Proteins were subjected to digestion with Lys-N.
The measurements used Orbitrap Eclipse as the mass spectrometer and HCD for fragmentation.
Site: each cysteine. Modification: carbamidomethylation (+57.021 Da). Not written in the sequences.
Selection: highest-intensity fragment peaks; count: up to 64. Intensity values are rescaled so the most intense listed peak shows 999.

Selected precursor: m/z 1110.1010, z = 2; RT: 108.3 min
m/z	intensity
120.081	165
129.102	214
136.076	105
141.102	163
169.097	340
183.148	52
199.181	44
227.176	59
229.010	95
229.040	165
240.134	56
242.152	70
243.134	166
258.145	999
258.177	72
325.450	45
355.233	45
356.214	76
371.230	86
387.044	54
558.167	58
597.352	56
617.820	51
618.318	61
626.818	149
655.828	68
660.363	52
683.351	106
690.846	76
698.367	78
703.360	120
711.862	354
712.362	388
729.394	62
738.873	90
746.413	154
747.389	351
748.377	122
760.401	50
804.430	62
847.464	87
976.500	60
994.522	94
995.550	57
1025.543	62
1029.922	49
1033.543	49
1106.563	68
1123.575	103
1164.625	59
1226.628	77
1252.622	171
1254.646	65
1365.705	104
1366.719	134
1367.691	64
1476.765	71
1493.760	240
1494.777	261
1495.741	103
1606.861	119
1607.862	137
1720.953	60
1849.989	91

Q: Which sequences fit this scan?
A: KLYNNITFEELGALLEIPAA, 99%

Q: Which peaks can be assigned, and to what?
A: [(120.081, "imm F"), (136.076, "imm Y"), (141.102, "PA-CO internal"), (169.097, "PA internal"), (199.181, "LL-CO internal"), (227.176, "LL internal"), (240.134, "y3-H2O"), (242.152, "LGA internal"), (243.134, "EL internal"), (258.145, "y3"), (355.233, "LGAL internal"), (356.214, "LLE internal"), (371.230, "y4"), (617.820, "b10-H2O++"), (618.318, "b10-H2O++ iso1"), (626.818, "b10++"), (683.351, "b11++"), (703.360, "b12-NH3++"), (711.862, "b12++"), (712.362, "b12++ iso1"), (729.394, "b6-NH3"), (738.873, "b13-NH3++"), (746.413, "b6"), (747.389, "b13++"), (847.464, "b7"), (994.522, "b8"), (1106.563, "b9-NH3"), (1123.575, "b9"), (1252.622, "b10"), (1365.705, "b11"), (1366.719, "b11 iso1"), (1476.765, "b13-NH3"), (1493.760, "b13"), (1606.861, "b14"), (1607.862, "b14 iso1")]

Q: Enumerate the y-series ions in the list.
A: y3 and y4.

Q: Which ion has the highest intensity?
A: Ion y3 is the peak at m/z 258.145: the last 3 residues (PAA), charge 1+.

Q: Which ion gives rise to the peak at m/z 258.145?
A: It is y3 at m/z 258.145: the last 3 residues (PAA), charge 1+.